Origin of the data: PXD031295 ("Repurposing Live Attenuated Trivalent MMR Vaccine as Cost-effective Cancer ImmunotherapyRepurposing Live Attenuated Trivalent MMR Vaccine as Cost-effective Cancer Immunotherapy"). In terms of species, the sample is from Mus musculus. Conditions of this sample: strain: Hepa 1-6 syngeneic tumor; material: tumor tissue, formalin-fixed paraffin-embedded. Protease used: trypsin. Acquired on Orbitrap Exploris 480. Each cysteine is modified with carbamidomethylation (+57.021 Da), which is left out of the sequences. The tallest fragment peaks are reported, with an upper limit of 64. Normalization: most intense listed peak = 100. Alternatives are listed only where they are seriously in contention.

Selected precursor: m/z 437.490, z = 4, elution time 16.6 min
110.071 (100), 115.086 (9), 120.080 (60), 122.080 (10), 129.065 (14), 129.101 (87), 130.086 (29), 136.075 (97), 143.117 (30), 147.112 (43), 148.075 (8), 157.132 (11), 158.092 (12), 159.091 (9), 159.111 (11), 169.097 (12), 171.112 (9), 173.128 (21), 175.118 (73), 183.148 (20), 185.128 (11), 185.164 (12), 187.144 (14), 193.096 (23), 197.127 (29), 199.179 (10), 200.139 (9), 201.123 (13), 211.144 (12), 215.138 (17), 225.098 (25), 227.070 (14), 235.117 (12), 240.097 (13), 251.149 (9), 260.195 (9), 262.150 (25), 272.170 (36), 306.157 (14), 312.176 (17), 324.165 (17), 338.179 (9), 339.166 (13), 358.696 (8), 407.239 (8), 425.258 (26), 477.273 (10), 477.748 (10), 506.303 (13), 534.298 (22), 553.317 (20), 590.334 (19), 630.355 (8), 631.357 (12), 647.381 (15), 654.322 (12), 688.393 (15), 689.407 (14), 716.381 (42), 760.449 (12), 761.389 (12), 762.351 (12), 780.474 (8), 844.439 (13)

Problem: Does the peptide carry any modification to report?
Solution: Modifications to report: none.

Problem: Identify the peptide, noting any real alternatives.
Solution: VSHPLLQQQYQLHR
Confidence: 0.99

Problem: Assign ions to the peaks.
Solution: y1 at 175.118 | y2 at 312.176 | y3 at 425.258 | y4 at 553.317 | y5 at 716.381 | y5²⁺ at 358.696 | y6 at 844.439 | b3 at 324.165 | b5 at 534.298 | b6 at 647.381 | y1-NH3 at 158.092 | b2-H2O at 169.097 | b3-H2O at 306.157 | a2 at 159.111 | a5 at 506.303 | imm. H at 110.071 | imm. Y at 136.075

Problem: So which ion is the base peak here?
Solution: m/z 110.071 is due to imm. H, that is, the immonium ion of histidine.

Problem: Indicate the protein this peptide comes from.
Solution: Protein mono-ADP-ribosyltransferase PARP10 (Parp10, Q8CIE4), residues 805 to 818.

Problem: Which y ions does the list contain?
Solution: y1, y2, y3, y4, y5 and y6.

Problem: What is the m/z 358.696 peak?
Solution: Ion y5²⁺ is the peak at m/z 358.696: the last 5 residues (YQLHR), charge 2+.